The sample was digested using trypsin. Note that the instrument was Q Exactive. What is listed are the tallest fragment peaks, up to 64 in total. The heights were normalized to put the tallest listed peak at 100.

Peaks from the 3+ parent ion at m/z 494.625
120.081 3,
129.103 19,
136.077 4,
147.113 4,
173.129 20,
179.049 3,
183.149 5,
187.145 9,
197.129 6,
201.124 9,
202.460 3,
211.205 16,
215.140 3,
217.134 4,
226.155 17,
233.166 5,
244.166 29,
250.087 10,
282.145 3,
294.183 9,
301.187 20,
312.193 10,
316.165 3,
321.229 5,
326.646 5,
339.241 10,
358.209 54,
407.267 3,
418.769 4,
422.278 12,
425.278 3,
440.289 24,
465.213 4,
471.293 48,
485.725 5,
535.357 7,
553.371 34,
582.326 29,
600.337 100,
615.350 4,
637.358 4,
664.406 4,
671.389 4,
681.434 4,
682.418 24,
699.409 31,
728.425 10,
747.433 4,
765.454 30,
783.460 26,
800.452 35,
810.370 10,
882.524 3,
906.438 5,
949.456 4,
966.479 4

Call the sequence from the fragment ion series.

From precursor m/z 494.625 and charge 3+, the neutral mass comes to 1480.853 Da.

From a start of water plus a proton (19.018), the y ions read from the C-terminal end:
y1 147.113: +128.095 = K
y2 244.166: +97.053 = P
y3 301.187: +57.021 = G
y4 358.209: +57.022 = G
y5 471.293: +113.084 = L/I
y6 600.337: +129.044 = E
y7 699.409: +99.072 = V
y8 800.452: +101.043 = T
Going from the last y ion to the whole peptide (MH+): 681.41 = residues not identified by this step

The b series goes from the N-terminus, and its starting value is a proton (1.007):
b2 226.155: +225.148 = perhaps K + P (order unknown)
b3 339.241: +113.086 = L/I
b4 440.289: +101.048 = T
b5 553.371: +113.082 = L/I
b6 682.418: +129.047 = E
b7 783.460: +101.042 = T
b8 882.524: +99.064 = V

The steps fix {225.148}LTLETVELGGPK, where a mass stands for residues that they leave open. L is written for L/I.

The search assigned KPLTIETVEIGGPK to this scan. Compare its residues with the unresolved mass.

KP accounts for the 225.148 gap (calc. 225.148).
Peptide mass: 1480.850 Da (calculated).

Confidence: 0.99
Fragment annotation:
147.113  y1
244.166  y2
301.187  y3
358.209  y4
471.293  y5
600.337  y6
699.409  y7
800.452  y8
226.155  b2
339.241  b3
440.289  b4
553.371  b5
682.418  b6
783.460  b7
882.524  b8
129.103  y1-H2O
582.326  y6-H2O
321.229  b3-H2O
422.278  b4-H2O
535.357  b5-H2O
664.406  b6-H2O
765.454  b7-H2O
173.129  internal-TV-CO
187.145  internal-LT-CO
197.129  internal-LT-H2O
201.124  internal-TV
215.140  internal-LT
294.183  internal-PLT-H2O
312.193  internal-PLT
425.278  internal-PLTI